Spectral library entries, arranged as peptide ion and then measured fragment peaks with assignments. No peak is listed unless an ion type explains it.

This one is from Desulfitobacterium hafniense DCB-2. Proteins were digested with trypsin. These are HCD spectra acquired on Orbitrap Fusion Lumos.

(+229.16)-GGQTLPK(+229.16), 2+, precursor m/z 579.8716
> 230.17|985 [whole tag]
> 259.20|48 [a1]
> 269.13|21 [internal GQT-H2O]
> 287.14|15 [internal GQT]
> 287.19|79 [b1]
> 316.22|46 [a2]
> 344.22|84 [b2]
> 376.28|317 [y1]
> 444.28|146 [a3]
> 472.28|295 [b3]
> 473.33|1000 [y2]
> 545.33|201 [a4]
> 555.31|93 [b4-H2O]
> 573.33|540 [b4]
> 586.42|110 [y3]
> 658.42|271 [a5]
> 668.40|87 [b5-H2O]
> 686.41|456 [b5]
> 687.47|78 [y4]
> 872.55|34 [y6]
Match confidence: 99%

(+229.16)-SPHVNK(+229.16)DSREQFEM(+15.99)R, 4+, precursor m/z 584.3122
> 110.07|131 [imm. H]
> 112.09|40 [imm. R-NH3]
> 120.08|54 [imm. F]
> 158.09|49 [y1-NH3]
> 175.12|170 [y1]
> 230.17|296 [whole tag]
> 258.16|388 [y2-CH4SO]
> 276.16|144 [b3++]
> 289.21|67 [a1]
> 317.21|199 [b1]
> 322.16|37 [y2]
> 387.20|33 [y3-CH4SO]
> 412.91|32 [b7+++]
> 517.76|1000 [y8-CH4SO++]
> 523.33|40 [a3]
> 534.27|49 [y4-CH4SO]
> 549.76|108 [y8++]
> 551.32|180 [b3]
> 568.31|730 [precursor-CH4SO++++]
> 568.56|268 [precursor-CH4SO++++ M+1]
> 618.86|613 [b7++]
> 628.68|41 [b12+++]
> 650.39|32 [b4]
> 662.33|53 [y5-CH4SO]
> 671.70|164 [b13+++]
> 673.35|43 [y14+++]
> 686.41|55 [internal VNK(+229.16)D]
> 764.43|31 [b5]
> 791.37|105 [y6-CH4SO]
> 920.52|82 [internal PHVNK(+229.16)D]
Match confidence: 99%

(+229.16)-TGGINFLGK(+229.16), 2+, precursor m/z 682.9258
> 120.08|39 [imm. F]
> 228.14|45 [internal IN]
> 230.17|1000 [whole tag]
> 234.13|46 [internal NF-CO]
> 262.12|40 [internal NF]
> 285.16|26 [internal GIN]
> 303.23|168 [a1]
> 331.22|205 [b1]
> 342.18|29 [internal GGIN]
> 360.25|24 [a2]
> 375.21|37 [internal INF]
> 376.28|200 [y1]
> 388.24|137 [b2]
> 417.27|85 [a3]
> 432.23|16 [internal GINF]
> 433.30|530 [y2]
> 445.27|466 [b3]
> 530.36|368 [a4]
> 546.39|310 [y3]
> 558.35|265 [b4]
> 644.40|112 [a5]
> 672.40|668 [b5]
> 673.92|61 [precursor-H2O++]
> 674.41|82 [precursor-NH3++]
> 693.46|254 [y4]
> 790.47|63 [y5-NH3]
> 791.47|371 [a6]
> 801.45|19 [b6-H2O]
> 807.50|317 [y5]
> 819.47|478 [b6]
> 904.56|115 [a7]
> 915.53|15 [b7-NH3]
> 920.59|58 [y6]
> 932.55|276 [b7]
> 977.61|79 [y7]
> 989.57|107 [b8]
> 1017.61|16 [y8-NH3]
> 1034.63|242 [y8]
Match confidence: 99%

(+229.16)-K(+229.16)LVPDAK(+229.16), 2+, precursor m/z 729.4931
> 230.17|863 [whole tag]
> 376.28|169 [y1]
> 429.31|27 [y2-H2O]
> 447.32|1000 [y2]
> 506.34|95 [b5++]
> 559.44|193 [a1]
> 562.34|28 [y3]
> 587.43|791 [b1]
> 659.40|914 [y4]
> 672.52|128 [a2]
> 700.52|631 [b2]
> 758.47|211 [y5]
> 771.59|280 [a3]
> 799.59|872 [b3]
> 853.54|53 [y6-H2O]
> 871.55|240 [y6]
> 1011.67|668 [b5]
> 1082.71|87 [b6]
Match confidence: 99%

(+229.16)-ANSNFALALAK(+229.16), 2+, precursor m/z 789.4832
> 120.08|45 [imm. F]
> 185.13|35 [internal AL]
> 202.08|55 [internal NS]
> 230.17|1000 [whole tag]
> 262.12|28 [internal NF]
> 273.21|199 [a1]
> 301.21|416 [b1]
> 333.16|51 [internal NFA]
> 376.28|320 [y1]
> 387.26|38 [a2]
> 415.25|124 [b2]
> 447.32|234 [y2]
> 474.29|94 [a3]
> 502.29|82 [b3]
> 560.40|128 [y3]
> 588.33|96 [a4]
> 616.33|305 [b4]
> 631.44|198 [y4]
> 735.41|257 [a5]
> 744.52|127 [y5]
> 763.40|280 [b5]
> 780.96|39 [precursor-NH3++]
> 806.44|79 [a6]
> 815.56|111 [y6]
> 834.44|417 [b6]
> 919.53|68 [a7]
> 947.52|346 [b7]
> 962.63|74 [y7]
> 1001.53|44 [b8-NH3]
> 1018.56|263 [b8]
> 1131.64|137 [b9]
Match confidence: 99%

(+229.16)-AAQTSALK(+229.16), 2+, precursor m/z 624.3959
> 200.10|43 [internal AQ]
> 212.10|10 [internal QT-H2O]
> 230.12|17 [internal QT]
> 230.17|1000 [whole tag]
> 242.12|25 [internal TSA-H2O]
> 260.13|14 [internal TSA]
> 273.21|269 [a1]
> 283.14|16 [internal AQT-H2O]
> 301.15|17 [internal AQT]
> 301.21|422 [b1]
> 344.25|131 [a2]
> 359.25|11 [y1-NH3]
> 372.25|315 [b2]
> 376.28|407 [y1]
> 388.19|11 [internal AQTS]
> 472.31|117 [a3]
> 489.36|209 [y2]
> 500.31|334 [b3]
> 560.40|140 [y3]
> 573.36|72 [a4]
> 583.35|26 [b4-H2O]
> 601.36|165 [b4]
> 615.39|25 [precursor-H2O++]
> 615.88|36 [precursor-NH3++]
> 629.42|13 [y4-H2O]
> 647.44|194 [y4]
> 660.39|61 [a5]
> 670.38|72 [b5-H2O]
> 688.39|274 [b5]
> 730.47|17 [y5-H2O]
> 731.43|101 [a6]
> 741.42|63 [b6-H2O]
> 742.41|14 [b6-NH3]
> 748.48|204 [y5]
> 759.43|283 [b6]
> 844.52|40 [a7]
> 858.53|23 [y6-H2O]
> 859.52|49 [y6-NH3]
> 872.51|162 [b7]
> 876.54|98 [y6]
> 929.57|14 [y7-H2O]
> 947.58|173 [y7]
Match confidence: 99%